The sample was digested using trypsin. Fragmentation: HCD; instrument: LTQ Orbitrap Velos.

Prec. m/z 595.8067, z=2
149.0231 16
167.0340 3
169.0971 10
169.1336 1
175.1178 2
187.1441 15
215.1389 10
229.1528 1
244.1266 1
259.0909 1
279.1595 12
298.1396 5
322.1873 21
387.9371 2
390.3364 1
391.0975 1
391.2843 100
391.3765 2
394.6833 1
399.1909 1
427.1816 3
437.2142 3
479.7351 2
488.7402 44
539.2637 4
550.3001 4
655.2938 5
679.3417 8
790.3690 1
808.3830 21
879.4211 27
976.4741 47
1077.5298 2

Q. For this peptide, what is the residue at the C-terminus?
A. It is arginine (R).

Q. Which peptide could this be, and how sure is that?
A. {"ITPAEELDFR": 0.99}

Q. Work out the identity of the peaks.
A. 169.10 (internal PA); 175.12 (y1); 187.14 (a2); 215.14 (b2); 259.09 (internal EE); 298.14 (internal PAE); 322.19 (y2); 427.18 (internal PAEE); 437.21 (y3); 479.74 (y8-H2O++); 488.74 (y8++); 539.26 (y9++); 550.30 (y4); 655.29 (internal PAEELD); 679.34 (y5); 790.37 (y6-H2O); 808.38 (y6); 879.42 (y7); 976.47 (y8); 1077.53 (y9)

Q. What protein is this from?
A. Protein diaphanous homolog 1 (DIAPH1, O60610), residues 322 to 331.

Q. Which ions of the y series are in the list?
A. y1, y2, y3, y4, y5, y6, y7, y8 and y9.

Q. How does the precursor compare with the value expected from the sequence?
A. Since the calculated m/z is 595.8062, the error works out to +0.8 ppm.